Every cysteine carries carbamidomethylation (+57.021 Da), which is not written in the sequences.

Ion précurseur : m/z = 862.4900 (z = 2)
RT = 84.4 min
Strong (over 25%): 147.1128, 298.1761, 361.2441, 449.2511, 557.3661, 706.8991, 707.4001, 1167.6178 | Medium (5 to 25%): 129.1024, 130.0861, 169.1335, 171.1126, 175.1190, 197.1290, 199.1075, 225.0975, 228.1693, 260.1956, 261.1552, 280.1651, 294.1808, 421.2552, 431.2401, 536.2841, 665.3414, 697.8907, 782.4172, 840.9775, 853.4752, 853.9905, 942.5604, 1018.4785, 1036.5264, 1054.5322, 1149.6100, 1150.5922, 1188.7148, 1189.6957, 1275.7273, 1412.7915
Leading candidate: TPLHSFVGNTIPVTIK
Confidence: 99%
Formula: C80H130N20O22; Calculated monoisotopic mass: 1722.9669 Da; Error: -0.8 ppm; Explained intensity: 84%; Cleavages seen: 10 of 15; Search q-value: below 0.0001; Source protein: Uncharacterized protein (NEMVEDRAFT_v1g236748, A7RYG0); Precursor neutral mass: 1722.965 Da
Interpreted peaks: y1-H2O 129.1024, y1-NH3 130.0861, y1 147.1128, int PV-CO 169.1335, a2 171.1126, int PV 197.1290, b2 199.1075, int HS 225.0975, y2 260.1956, int PVT-H2O 280.1651, b3-H2O 294.1808, int PVT 298.1761, y3 361.2441, a4 421.2552, b4-H2O 431.2401, b4 449.2511, b5 536.2841, y5 557.3661, b6-H2O 665.3414, y13-H2O++ 697.8907, y13++ 706.8991, y13++ 13C 707.4001, b7 782.4172, y9 942.5604, b10-H2O 1036.5264, b10 1054.5322, b11-H2O 1149.6100, b11-NH3 1150.5922, b11 1167.6178, y12 1275.7273, y13 1412.7915

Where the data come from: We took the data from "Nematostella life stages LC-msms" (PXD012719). Taxon: Nematostella vectensis. Enzymatic digestion was performed using trypsin. Tandem mass spectra were obtained on Q Exactive by means of HCD fragmentation.